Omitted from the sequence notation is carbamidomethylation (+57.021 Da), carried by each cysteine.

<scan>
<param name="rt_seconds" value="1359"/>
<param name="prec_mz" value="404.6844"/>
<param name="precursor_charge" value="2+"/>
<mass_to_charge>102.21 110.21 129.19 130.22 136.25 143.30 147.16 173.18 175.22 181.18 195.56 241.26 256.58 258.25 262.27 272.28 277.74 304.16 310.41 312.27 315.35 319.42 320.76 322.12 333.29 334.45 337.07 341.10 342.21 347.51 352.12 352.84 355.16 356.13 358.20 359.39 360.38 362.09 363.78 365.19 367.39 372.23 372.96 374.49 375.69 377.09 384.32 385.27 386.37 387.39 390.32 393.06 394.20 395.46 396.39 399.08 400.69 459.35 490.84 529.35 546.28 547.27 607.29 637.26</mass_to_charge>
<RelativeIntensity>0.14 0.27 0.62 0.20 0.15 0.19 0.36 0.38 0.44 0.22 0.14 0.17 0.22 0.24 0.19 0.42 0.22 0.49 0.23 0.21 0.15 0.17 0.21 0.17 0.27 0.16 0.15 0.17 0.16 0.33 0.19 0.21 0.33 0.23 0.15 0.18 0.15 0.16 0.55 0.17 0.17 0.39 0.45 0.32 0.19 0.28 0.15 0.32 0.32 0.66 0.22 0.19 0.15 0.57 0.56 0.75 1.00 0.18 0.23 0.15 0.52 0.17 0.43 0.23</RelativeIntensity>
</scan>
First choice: EAVSCSR
Reliability: toss-up, 55%
Neutral mass: 807.354 Da
Fragment annotation:
| m/z | ion |
|---|---|
| 395.46 | p-H2O++ |
| 175.22 | y1 |
| 272.28 | a3 |
| 173.18 | a2 |
| 262.27 | y2 |

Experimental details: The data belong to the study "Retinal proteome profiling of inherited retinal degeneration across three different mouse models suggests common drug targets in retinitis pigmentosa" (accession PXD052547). Material from Mus musculus was analysed. Conditions of this sample: material: retina; genotype: RhoP23H/WT heterozygous; health: retinitis pigmentosa model (autosomal dominant). Proteins were digested with trypsin. Instrument: Orbitrap Fusion Lumos, HCD. Expect fragment mass errors of up to 0.5 m/z.